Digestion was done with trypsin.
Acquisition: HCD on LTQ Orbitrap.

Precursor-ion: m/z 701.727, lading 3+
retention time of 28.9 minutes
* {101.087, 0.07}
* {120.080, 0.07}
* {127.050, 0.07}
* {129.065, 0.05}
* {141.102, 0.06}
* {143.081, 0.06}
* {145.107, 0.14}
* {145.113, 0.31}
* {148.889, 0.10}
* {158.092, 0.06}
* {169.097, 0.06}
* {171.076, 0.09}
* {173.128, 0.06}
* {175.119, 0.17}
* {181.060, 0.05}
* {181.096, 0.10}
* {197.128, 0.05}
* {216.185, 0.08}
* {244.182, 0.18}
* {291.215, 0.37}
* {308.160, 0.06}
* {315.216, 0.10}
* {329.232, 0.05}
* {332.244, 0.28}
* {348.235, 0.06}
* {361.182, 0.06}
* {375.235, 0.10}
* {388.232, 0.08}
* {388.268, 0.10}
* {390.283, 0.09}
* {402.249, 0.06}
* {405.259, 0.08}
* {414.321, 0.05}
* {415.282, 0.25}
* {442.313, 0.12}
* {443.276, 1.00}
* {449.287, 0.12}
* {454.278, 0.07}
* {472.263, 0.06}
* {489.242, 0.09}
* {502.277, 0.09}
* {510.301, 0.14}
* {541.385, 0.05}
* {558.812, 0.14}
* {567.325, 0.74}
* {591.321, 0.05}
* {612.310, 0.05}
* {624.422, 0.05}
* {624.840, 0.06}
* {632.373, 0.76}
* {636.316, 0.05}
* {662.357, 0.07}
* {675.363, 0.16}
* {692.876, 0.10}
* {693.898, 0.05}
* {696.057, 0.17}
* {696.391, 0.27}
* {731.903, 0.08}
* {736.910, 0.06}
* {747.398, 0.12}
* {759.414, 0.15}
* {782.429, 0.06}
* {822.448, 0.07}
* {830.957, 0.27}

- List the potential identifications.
  (+144.10)-VAQPTITDNK(+144.10)DGTVTVR
Match probability: 99%

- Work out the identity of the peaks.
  {"158.092": "y1-17", "175.119": "y1", "216.185": "a1", "244.182": "b1", "315.216": "b2", "375.235": "y3", "388.232": "internal K(+144.10)D", "415.282": "a3", "443.276": "b3", "502.277": "internal DNK(+144.10)", "510.301": "y8^2", "558.812": "y9-17^2", "567.325": "y9^2", "624.840": "y10^2", "632.373": "y6", "675.363": "y11^2", "696.057": "prec-17^3", "696.391": "prec-17^3 iso1", "731.903": "y12^2", "747.398": "y7", "782.429": "y13^2", "822.448": "y14-17^2", "830.957": "y14^2"}

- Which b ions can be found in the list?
  b1, b2 and b3.

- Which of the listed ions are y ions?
  y1, y3, y6, y7, y8, y9, y10, y11, y12, y13 and y14.

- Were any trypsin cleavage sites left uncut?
  No cut occurred after K10, so the count is 1.

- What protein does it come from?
  Filamin-A (FLNA, P21333), residues 1815 to 1831.